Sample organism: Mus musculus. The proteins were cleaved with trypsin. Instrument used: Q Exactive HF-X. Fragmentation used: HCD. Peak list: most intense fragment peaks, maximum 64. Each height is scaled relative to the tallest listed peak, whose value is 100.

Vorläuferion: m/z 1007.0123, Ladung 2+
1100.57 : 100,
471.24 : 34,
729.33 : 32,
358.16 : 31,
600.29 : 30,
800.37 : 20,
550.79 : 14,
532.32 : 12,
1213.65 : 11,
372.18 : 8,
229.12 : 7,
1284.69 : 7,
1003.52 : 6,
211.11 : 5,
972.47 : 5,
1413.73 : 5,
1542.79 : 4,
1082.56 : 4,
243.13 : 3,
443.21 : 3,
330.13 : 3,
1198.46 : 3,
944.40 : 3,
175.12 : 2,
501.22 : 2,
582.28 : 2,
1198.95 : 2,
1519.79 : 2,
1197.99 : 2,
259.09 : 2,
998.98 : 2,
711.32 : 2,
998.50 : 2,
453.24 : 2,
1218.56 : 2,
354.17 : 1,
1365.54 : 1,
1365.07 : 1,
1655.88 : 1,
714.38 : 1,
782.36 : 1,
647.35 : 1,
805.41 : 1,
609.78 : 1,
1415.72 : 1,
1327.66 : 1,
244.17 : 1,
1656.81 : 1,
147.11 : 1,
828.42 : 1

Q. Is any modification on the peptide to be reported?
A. Yes: acetylation on the N-terminus.

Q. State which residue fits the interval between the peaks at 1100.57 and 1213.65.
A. Gap 113.08: leucine or isoleucine (L/I), residue mass 113.08.

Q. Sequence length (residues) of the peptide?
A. 19 residues.

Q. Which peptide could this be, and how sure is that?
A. (ac)-SVELEEALPPTSADGTARK (0.99)

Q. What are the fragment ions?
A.
ion	m/z
y1	147.11
b2-H2O	211.11
b2	229.12
internal-EL	243.13
internal-EE	259.09
internal-EEA	330.13
internal-ELE-H2O	354.17
b3	358.16
internal-ELE	372.18
b4-H2O	453.24
b4	471.24
internal-ELEE	501.22
y5	532.32
y11^2	550.79
b5-H2O	582.28
b5	600.29
y6	647.35
b6-H2O	711.32
b6	729.33
b7-H2O	782.36
b7	800.37
y8	805.41
p-NH3^2	998.50
y10	1003.52
y11-H2O	1082.56
y11	1100.57
y12	1213.65
y13	1284.69
y14	1413.73